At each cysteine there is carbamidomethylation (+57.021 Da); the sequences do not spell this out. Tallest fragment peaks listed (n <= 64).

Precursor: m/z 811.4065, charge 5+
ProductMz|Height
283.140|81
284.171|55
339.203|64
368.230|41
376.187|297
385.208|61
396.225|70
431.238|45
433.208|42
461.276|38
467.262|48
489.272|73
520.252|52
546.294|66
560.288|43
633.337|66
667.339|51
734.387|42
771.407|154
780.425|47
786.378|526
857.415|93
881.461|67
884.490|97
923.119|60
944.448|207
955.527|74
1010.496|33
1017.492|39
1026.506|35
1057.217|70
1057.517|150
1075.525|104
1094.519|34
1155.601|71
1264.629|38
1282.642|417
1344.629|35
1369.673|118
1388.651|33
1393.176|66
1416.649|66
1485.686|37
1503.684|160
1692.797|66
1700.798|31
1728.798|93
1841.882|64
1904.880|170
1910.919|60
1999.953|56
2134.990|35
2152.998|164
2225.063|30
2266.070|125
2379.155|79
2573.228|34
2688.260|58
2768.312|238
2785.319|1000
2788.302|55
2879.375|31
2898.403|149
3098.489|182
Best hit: FDLLGPQIAAELPN[+0.9840]GHLITFPDEGHSPQISAPEEFHK (95%)
Modified residues: deamidation on N14; Monoisotopic mass: 4051.9956 Da; Precursor mass error: +0.1 ppm; Bonds covered: 24 of 36; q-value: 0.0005; From protein: AB hydrolase-1 domain-containing protein (BJF96_g7481, A0A2J8DPK6); Taxon: Verticillium dahliae; Measured neutral mass: 4051.996 Da
Annotated peaks:
  284.17 y2
  431.24 y3
  560.29 y4
  786.38 y6
  857.42 y7
  944.45 y8
  1057.52 y9
  1282.64 y11
  1369.67 y12
  1692.80 y15
  1904.88 y17
  2153.00 y19
  2266.07 y20
  2379.16 y21
  2573.23 y23
  2688.26 y24
  1344.63 y24++
  2785.32 y25
  1393.18 y25++
  2898.40 y26
  3098.49 y28
  376.19 b3
  489.27 b4
  546.29 b5
  771.41 b7
  884.49 b8
  955.53 b9
  1155.60 b11
  1264.63 y11-H2O
  2134.99 y19-H2O
  2768.31 y25-NH3
  461.28 a4
  283.14 internal GPQ
  339.20 internal PQI
  385.21 internal IAAE
  396.23 internal LGPQ
  520.25 internal PN[+0.9840]GHL
  633.34 internal PN[+0.9840]GHLI

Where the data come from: Sample from Verticillium dahliae JR2. The sample: strain: JR2; material: mycelium; medium: simulated xylem medium; time: 2 days; extract: GFP pull-down eluate. For digestion, trypsin was used. MS instrument: Q Exactive HF. Fragment m/z values are singly charged equivalents where a charge could be assigned, and as recorded otherwise.